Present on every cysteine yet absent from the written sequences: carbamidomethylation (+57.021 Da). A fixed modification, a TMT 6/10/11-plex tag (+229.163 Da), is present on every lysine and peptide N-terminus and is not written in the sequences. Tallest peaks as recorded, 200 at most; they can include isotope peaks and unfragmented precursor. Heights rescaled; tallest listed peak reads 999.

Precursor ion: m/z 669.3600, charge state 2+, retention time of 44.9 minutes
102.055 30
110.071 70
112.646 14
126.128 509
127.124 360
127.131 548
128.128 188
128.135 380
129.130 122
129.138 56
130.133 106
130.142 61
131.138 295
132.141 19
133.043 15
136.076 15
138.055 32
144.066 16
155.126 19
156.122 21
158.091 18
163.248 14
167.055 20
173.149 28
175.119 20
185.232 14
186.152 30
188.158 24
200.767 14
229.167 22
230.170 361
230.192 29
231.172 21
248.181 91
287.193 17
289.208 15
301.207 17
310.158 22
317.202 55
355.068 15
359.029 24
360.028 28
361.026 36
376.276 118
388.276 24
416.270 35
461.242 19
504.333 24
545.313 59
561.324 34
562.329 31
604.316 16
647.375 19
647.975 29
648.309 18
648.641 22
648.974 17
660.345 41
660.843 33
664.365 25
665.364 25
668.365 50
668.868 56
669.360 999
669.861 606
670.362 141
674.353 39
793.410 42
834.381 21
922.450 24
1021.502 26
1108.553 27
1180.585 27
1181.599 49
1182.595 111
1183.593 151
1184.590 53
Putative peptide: SVEECQK (prob. 99%)
Elemental formula: C50[13C]8H98N12[15N]2O19S | Theoretical neutral mass: 1336.7062 Da | Precursor mass error: -0.6 ppm | Intensity explained: 78% | Backbone bonds with an ion: 6 of 6 | Observed mass: 1336.705 Da | Order not shown by the fragments: none
Fragment ions: Imm-E at 102.055, reporter at 126.128, reporter at 127.124, reporter at 127.131, reporter at 128.128, reporter at 128.135, reporter at 129.130, reporter at 129.138, reporter at 130.133, reporter at 130.142, reporter at 131.138, reporter M+1 at 132.141, Imm-C(cam) at 133.043, tag ion at 230.170, tag ion M+1 at 231.172, a1 at 289.208, b1 at 317.202, y1 at 376.276, a2 at 388.276, b2 at 416.270, y2 at 504.333, b3 at 545.313, y3 at 664.365, prec^2 at 669.360, prec^2 M+1 at 669.861, prec^2 M+2 at 670.362, b4 at 674.353, y4 at 793.410, b5 at 834.381, y5 at 922.450

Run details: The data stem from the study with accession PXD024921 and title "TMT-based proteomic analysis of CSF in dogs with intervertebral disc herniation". Sampled organism(s): Canis lupus familiaris. Recorded for this sample: material: cerebrospinal fluid; multiplexed groups: intervertebral disc herniation and healthy control, with pooled internal standard. The protease here was trypsin. For these measurements the instrument was Q Exactive Plus.